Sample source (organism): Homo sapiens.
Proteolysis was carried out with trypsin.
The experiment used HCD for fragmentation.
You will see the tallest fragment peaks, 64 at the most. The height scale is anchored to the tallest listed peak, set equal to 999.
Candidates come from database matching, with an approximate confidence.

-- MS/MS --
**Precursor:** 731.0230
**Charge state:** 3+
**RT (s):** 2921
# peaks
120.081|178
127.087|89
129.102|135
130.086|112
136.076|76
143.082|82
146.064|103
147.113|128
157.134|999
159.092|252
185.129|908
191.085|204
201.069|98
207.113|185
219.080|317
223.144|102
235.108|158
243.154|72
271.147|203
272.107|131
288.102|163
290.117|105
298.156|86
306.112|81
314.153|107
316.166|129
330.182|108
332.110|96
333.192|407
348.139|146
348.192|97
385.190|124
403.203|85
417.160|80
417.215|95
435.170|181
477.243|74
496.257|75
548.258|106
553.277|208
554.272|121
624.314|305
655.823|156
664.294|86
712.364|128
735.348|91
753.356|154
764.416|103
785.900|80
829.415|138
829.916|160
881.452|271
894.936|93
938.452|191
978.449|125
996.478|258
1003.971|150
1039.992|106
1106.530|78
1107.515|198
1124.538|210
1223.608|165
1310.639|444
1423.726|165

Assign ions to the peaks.
immonium F = 120.081; y1-H2O = 129.102; y1-NH3 = 130.086; immonium Y = 136.076; y1 = 147.113; a2 = 157.134; immonium W = 159.092; b2 = 185.129; int. MS-CO = 191.085; int. MS-H2O = 201.069; int. SF-CO = 207.113; int. MS = 219.080; int. SF = 235.108; int. AMS-H2O = 272.107; int. SMS-H2O = 288.102; int. AMS = 290.117; b3-H2O = 298.156; int. SMS = 306.112; b3 = 316.166; int. SFL-H2O = 330.182; y2 = 333.192; int. SFL = 348.192; b4-H2O = 385.190; b4 = 403.203; y3 = 496.257; y4 = 553.277; y5 = 624.314; y11++ = 655.823; y12++ = 712.364; y6-H2O = 735.348; y6 = 753.356; y13++ = 785.900; y14++ = 829.415; y14++ M+1 = 829.916; y7 = 881.452; y15++ = 894.936; y16++ = 938.452; y8 = 996.478; y17++ = 1003.971; y9-H2O = 1106.530; y9-NH3 = 1107.515; y9 = 1124.538; y10 = 1223.608; y11 = 1310.639; y12 = 1423.726

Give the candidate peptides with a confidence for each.
IAMSMSFLSVQDKEAGYWK
Posterior probability: 99%

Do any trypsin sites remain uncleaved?
Yes, 1: after K13.

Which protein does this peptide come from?
F-box only protein 15 (FBXO15, Q8NCQ5), residues 137 to 155.

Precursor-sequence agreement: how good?
The calculated m/z equals 731.0236; accordingly, the error equals -0.8 ppm.

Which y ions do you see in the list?
y1, y2, y3, y4, y5, y6, y7, y8, y9, y10, y11, y12, y13, y14, y15, y16 and y17.